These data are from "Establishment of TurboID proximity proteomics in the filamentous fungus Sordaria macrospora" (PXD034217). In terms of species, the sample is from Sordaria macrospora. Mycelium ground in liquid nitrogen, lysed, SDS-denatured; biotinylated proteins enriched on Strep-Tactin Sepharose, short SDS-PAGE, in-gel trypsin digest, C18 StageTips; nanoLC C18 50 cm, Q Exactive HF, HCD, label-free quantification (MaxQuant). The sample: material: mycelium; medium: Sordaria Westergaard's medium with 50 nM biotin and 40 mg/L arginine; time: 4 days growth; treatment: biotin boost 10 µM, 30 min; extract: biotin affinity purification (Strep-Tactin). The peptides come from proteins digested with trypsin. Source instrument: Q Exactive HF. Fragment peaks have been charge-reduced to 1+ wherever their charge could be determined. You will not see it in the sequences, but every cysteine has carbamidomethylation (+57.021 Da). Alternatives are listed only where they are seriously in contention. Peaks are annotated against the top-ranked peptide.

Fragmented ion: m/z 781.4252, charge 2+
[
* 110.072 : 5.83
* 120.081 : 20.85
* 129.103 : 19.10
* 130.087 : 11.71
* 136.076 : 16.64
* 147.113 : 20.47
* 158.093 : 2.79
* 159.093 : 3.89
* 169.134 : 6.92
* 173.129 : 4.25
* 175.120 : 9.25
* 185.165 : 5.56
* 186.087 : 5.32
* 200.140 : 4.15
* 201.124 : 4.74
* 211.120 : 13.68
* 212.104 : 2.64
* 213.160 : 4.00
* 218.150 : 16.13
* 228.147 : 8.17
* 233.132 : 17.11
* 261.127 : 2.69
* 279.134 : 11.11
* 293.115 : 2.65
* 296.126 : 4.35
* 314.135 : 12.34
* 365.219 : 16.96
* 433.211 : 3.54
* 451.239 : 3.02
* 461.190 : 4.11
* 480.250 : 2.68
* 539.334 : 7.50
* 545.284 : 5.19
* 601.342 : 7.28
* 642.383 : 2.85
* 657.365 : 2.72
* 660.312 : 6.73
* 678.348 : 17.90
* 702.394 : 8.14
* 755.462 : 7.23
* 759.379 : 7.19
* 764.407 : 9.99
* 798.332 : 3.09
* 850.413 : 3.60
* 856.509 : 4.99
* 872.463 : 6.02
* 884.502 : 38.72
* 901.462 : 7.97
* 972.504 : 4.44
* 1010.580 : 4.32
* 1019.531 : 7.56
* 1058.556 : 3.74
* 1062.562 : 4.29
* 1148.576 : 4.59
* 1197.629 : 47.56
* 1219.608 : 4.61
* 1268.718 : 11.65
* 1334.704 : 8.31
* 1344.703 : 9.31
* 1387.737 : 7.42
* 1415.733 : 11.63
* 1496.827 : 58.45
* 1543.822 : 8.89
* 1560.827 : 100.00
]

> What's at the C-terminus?
Lysine, i.e. K.

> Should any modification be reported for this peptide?
No modifications to list.

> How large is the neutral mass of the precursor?
Multiplying (m/z − 1.00728) by 2 gives a neutral mass of 1560.836 Da.

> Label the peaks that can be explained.
1197.629 b11
884.502 b8
120.081 imm. F
147.113 y1
129.103 y1-18
678.348 y6
365.219 y3
218.150 y2
211.120 b2-17
314.135 internal-PTD
130.087 y1-17
1415.733 b13
1344.703 b12
1334.704 y12
228.147 b2
1387.737 a13
755.462 b7
856.509 a8
201.124 y2-17
296.126 internal-PTD-18
200.140 y2-18
657.365 internal-PGLFLE
480.250 y4

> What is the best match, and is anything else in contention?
{"ARPGLFLEPTDFAK": 0.99}

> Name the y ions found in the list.
y1, y2, y3, y4, y6 and y12.

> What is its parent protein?
Pyruvate carboxylase (SMACR_05967, A0A8S8ZUM7), residues 946 to 959.

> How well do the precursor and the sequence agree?
That is an error of +3.7 ppm, since the calculated m/z is 781.4223.

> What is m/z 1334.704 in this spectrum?
At m/z 1334.704: y12, corresponding to the last 12 residues (PGLFLEPTDFAK), charge 1+.